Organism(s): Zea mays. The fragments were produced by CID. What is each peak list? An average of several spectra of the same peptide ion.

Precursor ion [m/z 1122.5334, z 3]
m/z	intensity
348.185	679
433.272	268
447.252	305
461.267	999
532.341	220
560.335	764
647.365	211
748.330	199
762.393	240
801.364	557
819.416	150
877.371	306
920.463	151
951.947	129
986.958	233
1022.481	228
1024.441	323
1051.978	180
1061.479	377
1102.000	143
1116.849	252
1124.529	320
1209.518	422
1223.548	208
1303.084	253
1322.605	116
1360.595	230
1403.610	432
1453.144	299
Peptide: AIYIVSDGTGWTAEHSVNAALGQFENC[+57.0215]LADR (confidence 99%)
Mods: carbamidomethylation on C27 | Elemental formula: C146H221N41O49S | From protein: Pyruvate, phosphate dikinase regulatory protein, chloroplastic (PDRP1, Q195N6) | Position in protein: 139-169 | Protein's organism: Zea mays | Order not fixed by the main ion series: A1-Y3, G10-W11, T12-H15, S16-A19, G22-Q23, N26-R31
Ion assignments:
b3 348.185
a4 433.272
b4 461.267
a5 532.341
b5 560.335
b6 647.365
y6 748.330
b7 762.393
b15++ 801.364
b8 819.416
y7 877.371
b9 920.463
b19++ 986.958
b20++ 1022.481
y8 1024.441
y20++ 1102.000
parent-NH3+++ 1116.849
y10 1209.518
y22++ 1223.548
y11 1322.605
y26++ 1403.610
y27++ 1453.144